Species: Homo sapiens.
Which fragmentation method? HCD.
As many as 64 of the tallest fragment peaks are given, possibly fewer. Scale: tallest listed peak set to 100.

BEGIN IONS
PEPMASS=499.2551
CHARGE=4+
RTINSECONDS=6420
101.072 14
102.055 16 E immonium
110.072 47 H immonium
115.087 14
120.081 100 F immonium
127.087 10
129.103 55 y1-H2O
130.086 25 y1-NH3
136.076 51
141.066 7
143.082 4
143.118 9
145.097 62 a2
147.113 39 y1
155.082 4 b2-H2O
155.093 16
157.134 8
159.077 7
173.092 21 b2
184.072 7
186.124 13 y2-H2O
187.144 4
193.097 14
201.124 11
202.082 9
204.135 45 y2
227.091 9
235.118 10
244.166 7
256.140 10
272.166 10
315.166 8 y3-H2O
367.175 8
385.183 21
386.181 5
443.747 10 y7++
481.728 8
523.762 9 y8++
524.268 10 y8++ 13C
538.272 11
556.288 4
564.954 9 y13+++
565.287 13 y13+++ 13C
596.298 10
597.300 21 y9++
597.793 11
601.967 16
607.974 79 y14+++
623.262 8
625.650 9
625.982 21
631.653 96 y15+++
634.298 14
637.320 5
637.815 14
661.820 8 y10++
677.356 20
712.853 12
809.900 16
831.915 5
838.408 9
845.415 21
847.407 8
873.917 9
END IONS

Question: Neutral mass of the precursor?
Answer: Neutral mass = 4 × (m/z − 1.00728) = 1992.991 Da.

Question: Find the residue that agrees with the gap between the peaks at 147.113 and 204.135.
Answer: gap=57.022; residue=glycine (G); residue mass=57.021

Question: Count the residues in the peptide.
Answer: Length: 16 residues.

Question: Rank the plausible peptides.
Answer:
* TAERITEFC[Carbamidomethyl]HRFLEGK (confidence 99%)

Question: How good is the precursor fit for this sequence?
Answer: Since the calculated m/z is 499.2533, the error works out to +3.7 ppm.

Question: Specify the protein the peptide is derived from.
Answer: Protein disulfide-isomerase (P4HB, P07237), residues 335 to 350.